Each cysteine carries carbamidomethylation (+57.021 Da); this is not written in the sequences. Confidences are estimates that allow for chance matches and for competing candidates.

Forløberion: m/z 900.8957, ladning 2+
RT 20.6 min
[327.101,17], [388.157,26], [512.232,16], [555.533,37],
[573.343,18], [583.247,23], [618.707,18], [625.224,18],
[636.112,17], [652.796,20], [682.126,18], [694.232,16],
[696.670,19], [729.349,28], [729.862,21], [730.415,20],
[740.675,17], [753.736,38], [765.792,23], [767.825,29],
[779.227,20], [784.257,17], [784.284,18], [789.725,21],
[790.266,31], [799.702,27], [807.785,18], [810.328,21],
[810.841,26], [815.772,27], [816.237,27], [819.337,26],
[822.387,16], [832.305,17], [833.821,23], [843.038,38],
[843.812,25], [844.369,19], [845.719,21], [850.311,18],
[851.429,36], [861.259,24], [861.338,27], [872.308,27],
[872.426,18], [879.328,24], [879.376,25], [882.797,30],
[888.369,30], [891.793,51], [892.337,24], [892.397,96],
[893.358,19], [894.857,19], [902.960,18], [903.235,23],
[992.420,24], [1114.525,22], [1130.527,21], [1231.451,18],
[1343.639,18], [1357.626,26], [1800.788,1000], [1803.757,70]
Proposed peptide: NDDVQDYTYDPEKAK
Match probability: 0.45
Peak identities:
[327.101,17] <?>, [388.157,26] <?>, [512.232,16] <?>, [555.533,37] <?>,
[573.343,18] <?>, [583.247,23] <?>, [618.707,18] <?>, [625.224,18] <?>,
[636.112,17] <?>, [652.796,20] <?>, [682.126,18] <?>, [694.232,16] <?>,
[696.670,19] <?>, [729.349,28] <?>, [729.862,21] <?>, [730.415,20] <?>,
[740.675,17] <?>, [753.736,38] <?>, [765.792,23] <?>, [767.825,29] <?>,
[779.227,20] <?>, [784.257,17] <?>, [784.284,18] <?>, [789.725,21] <?>,
[790.266,31] <?>, [799.702,27] <?>, [807.785,18] <?>, [810.328,21] <?>,
[810.841,26] <?>, [815.772,27] <?>, [816.237,27] <?>, [819.337,26] <b14-NH3 2+>,
[822.387,16] <?>, [832.305,17] <b7-H2O>, [833.821,23] <?>, [843.038,38] <?>,
[843.812,25] <?>, [844.369,19] <?>, [845.719,21] <?>, [850.311,18] <b7>,
[851.429,36] <?>, [861.259,24] <?>, [861.338,27] <?>, [872.308,27] <?>,
[872.426,18] <?>, [879.328,24] <?>, [879.376,25] <?>, [882.797,30] <?>,
[888.369,30] <?>, [891.793,51] <?>, [892.337,24] <?>, [892.397,96] <parent-NH3 2+>,
[893.358,19] <?>, [894.857,19] <?>, [902.960,18] <?>, [903.235,23] <?>,
[992.420,24] <?>, [1114.525,22] <y9>, [1130.527,21] <?>, [1231.451,18] <?>,
[1343.639,18] <?>, [1357.626,26] <y11>, [1800.788,1000] <parent>, [1803.757,70] <?>

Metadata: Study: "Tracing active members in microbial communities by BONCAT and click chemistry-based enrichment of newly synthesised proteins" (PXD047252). The study covers Saccharomyces cerevisiae and Escherichia coli str. K-12 substr. W3110. Conditions of this sample: extract: newly synthesised protein eluate (amino acid-blocked streptavidin beads). Peptides were produced with trypsin as the protease. MS used: Bruker Daltonics timsTOF series.